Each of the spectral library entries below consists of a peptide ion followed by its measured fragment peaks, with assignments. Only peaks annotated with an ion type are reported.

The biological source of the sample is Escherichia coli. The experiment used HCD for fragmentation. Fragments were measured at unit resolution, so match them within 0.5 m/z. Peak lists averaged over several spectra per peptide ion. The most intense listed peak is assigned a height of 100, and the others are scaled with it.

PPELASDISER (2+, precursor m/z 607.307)
167.1[5] [a2] 175.1[15] [y1] 195.1[7] [b2] 324.1[15] [b3] 391.3[6] [y3] 409.3[7] [a4] 437.3[8] [b4] 504.4[29] [y4] 508.4[4] [b5] 558.9[100] [y10²⁺]
619.3[14] [y5] 706.4[36] [y6] 707.4[4] [y6+i] 710.4[20] [b7] 777.4[53] [y7] 778.4[8] [y7+i] 890.5[70] [y8] 891.5[8] [y8+i] 1001.5[5] [y9-H2O] 1019.5[58] [y9]
1020.7[5] [y9+i] 1039.5[5] [b10] 1116.6[66] [y10] 1117.7[15] [y10+i]
Reliability: high, 99%